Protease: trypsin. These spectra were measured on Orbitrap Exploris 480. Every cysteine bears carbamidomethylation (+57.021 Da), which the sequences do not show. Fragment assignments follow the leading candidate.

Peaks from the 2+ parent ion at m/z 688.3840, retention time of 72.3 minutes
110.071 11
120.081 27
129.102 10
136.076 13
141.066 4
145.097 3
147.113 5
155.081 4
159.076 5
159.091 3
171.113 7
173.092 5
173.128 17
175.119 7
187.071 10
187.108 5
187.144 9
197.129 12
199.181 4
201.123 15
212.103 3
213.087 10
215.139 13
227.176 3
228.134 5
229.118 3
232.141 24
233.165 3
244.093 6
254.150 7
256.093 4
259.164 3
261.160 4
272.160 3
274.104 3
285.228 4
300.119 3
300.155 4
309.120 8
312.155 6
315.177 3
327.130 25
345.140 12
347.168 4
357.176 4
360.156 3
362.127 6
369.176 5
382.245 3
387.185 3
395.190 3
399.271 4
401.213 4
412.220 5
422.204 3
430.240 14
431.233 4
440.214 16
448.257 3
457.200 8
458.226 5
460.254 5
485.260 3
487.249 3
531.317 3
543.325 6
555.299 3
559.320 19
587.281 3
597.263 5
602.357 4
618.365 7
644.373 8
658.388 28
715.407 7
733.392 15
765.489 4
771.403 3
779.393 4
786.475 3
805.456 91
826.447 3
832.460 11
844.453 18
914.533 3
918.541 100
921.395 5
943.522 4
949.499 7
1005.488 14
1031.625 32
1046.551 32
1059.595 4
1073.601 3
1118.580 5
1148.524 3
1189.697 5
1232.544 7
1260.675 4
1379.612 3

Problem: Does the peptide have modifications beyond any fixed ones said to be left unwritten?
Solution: No, none.

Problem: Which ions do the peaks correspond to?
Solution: y1 +R 175.119; y2 +G 232.141; y3 +D 347.168; y4 +I 460.254; y5 +V 559.320; y6 +V 658.388; y7 +F 805.456; y8 +I 918.541; y9 +I 1031.625; y11 +GT 1189.697; b2 +AD 187.071; b3 +G 244.093; b4 +T 345.140; b5 +I 458.226; b4-H2O 327.130; b5-H2O 440.214; a2 159.076; internal-TI-CO 187.144; internal-TI-H2O 197.129; internal-II-CO 199.181; internal-ID-CO 201.123; internal-TI 215.139; internal-II 227.176; internal-ID 229.118; internal-IF-CO 233.165; internal-GTI-H2O 254.150; internal-DGT-H2O 256.093; internal-IF 261.160; internal-GTI 272.160; internal-DGT 274.104; internal-DGTI 387.185; immonium F 120.081

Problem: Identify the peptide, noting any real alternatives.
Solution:
1. ADGTIIFVVIDGR: 99%
Apparently also in the isolation window: AKFEELTADLVEATLGPTR, 3+, precursor 687.70. Ions: y4 430.240; y5 543.325; y6 644.373; y7 715.407; y8 844.453; y9 943.522; b9 1005.488; b10 1118.580